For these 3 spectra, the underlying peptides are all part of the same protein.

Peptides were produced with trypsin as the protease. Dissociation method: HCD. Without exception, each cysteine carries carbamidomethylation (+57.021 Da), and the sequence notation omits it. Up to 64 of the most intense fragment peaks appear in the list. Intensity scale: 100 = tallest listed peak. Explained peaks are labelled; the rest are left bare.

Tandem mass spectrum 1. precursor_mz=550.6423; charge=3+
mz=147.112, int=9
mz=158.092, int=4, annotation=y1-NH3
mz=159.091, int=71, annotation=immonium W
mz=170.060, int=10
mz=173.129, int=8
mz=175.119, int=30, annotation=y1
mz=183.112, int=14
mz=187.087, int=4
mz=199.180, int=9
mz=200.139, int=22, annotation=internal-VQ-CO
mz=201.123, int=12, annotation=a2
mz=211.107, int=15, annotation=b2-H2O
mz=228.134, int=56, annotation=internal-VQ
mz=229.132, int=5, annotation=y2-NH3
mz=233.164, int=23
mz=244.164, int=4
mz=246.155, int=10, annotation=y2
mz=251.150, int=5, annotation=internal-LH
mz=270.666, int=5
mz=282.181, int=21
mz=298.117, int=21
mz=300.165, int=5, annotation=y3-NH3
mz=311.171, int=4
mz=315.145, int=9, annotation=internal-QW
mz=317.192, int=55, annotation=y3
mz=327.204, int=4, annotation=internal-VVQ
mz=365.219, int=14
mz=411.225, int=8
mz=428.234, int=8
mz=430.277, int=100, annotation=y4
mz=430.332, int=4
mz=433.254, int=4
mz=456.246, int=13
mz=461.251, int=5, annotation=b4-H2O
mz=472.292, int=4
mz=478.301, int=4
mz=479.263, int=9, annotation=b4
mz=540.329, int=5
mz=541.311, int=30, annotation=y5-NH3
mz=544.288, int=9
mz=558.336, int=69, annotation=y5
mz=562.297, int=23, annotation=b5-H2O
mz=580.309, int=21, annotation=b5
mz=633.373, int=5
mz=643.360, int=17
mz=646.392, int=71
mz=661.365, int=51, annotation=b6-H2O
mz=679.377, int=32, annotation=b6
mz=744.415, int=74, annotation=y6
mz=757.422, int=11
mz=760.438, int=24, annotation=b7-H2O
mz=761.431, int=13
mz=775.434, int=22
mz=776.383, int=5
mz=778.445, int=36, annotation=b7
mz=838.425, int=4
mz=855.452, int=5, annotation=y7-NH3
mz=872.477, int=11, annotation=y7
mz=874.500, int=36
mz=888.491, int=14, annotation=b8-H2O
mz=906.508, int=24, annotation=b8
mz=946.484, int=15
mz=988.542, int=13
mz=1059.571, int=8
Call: EVLHTVVQWQLAAR
Confidence in the match: almost certain

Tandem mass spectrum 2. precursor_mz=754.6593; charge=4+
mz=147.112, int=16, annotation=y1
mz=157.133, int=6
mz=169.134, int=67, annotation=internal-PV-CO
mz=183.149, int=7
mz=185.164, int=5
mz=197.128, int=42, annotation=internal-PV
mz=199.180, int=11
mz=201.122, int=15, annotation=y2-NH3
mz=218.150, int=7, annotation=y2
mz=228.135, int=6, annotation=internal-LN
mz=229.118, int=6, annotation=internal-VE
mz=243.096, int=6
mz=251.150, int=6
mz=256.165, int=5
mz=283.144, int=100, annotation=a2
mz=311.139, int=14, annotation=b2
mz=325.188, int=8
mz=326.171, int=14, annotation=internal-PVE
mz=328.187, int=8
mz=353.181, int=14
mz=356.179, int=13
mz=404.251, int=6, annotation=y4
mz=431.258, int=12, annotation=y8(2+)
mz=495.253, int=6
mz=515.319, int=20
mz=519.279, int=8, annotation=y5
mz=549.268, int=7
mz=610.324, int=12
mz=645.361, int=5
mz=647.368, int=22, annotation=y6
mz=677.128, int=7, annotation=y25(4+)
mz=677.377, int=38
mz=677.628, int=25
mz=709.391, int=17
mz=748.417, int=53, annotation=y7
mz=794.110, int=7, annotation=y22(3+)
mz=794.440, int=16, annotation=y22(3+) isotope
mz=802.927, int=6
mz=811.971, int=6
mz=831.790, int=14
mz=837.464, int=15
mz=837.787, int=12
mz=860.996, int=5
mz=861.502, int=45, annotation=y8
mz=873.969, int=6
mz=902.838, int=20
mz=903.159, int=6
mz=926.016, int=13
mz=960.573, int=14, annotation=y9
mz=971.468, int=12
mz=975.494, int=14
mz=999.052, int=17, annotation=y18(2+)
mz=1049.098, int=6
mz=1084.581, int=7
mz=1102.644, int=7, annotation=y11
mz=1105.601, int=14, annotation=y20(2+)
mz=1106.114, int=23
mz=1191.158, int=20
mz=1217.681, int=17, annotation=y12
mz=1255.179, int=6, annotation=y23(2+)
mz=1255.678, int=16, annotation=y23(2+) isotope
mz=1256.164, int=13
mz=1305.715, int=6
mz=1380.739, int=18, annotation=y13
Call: YFPVEGLNVFDLLKYDAAVITKDSVAK
Confidence in the match: almost certain

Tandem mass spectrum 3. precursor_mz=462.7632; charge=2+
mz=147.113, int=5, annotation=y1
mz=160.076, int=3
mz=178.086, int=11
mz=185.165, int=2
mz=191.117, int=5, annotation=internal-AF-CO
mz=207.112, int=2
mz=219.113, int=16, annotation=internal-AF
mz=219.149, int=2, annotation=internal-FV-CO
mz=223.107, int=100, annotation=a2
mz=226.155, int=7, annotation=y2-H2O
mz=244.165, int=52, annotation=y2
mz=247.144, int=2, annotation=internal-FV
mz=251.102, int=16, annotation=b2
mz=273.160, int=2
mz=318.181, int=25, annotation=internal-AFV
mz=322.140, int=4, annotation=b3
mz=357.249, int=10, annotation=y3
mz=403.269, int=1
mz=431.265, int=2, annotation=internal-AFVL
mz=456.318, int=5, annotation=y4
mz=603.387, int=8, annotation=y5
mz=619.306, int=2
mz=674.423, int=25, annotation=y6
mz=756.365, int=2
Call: SYAFVLPK
Confidence in the match: almost certain

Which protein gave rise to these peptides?
Large ribosomal subunit protein uL4 (rplD, P61061, Bdellovibrio bacteriovorus).

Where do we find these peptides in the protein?
EVLHTVVQWQLAAR (31-44), SYAFVLPK (96-103), YFPVEGLNVFDLLKYDAAVITKDSVAK (173-199).

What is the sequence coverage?
23% coverage, from 49 of 209 residues.